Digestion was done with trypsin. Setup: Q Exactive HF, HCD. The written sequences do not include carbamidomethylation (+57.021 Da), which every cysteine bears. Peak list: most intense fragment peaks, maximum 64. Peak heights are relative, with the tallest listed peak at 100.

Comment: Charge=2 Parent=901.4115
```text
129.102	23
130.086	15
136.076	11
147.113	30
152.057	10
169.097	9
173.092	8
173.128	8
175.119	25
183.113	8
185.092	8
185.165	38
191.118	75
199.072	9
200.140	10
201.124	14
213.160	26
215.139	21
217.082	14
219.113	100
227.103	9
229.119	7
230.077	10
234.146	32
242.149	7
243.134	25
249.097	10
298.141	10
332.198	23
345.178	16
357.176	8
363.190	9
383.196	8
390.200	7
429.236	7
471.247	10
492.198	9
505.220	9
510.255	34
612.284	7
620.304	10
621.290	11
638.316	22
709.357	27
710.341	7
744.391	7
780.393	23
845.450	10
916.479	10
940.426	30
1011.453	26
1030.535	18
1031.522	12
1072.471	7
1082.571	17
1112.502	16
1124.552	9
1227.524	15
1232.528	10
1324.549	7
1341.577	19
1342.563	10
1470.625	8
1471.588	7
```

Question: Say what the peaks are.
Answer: 219.113 b2; 191.118 a2; 510.255 y4; 234.146 y2; 147.113 y1; 940.426 y8; 709.357 y6; 1011.453 y9; 243.134 int(LE); 332.198 b3; 780.393 y7; 129.102 y1-H2O; 638.316 y5; 215.139 int(LE-CO); 1341.577 y12; 1112.502 y10; 345.178 y3-H2O; 1227.524 y11; 130.086 y1-NH3; 217.082 int(DT); 621.290 y5-NH3; 620.304 y5-H2O; 230.077 int(ND); 199.072 int(DT-H2O); 363.190 y3; 1470.625 y13; 173.092 int(TA); 357.176 int(LEN); 390.200 int(FLE); 1324.549 y12-NH3

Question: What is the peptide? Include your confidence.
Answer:
  AFLENDTACAAQFESK, near certain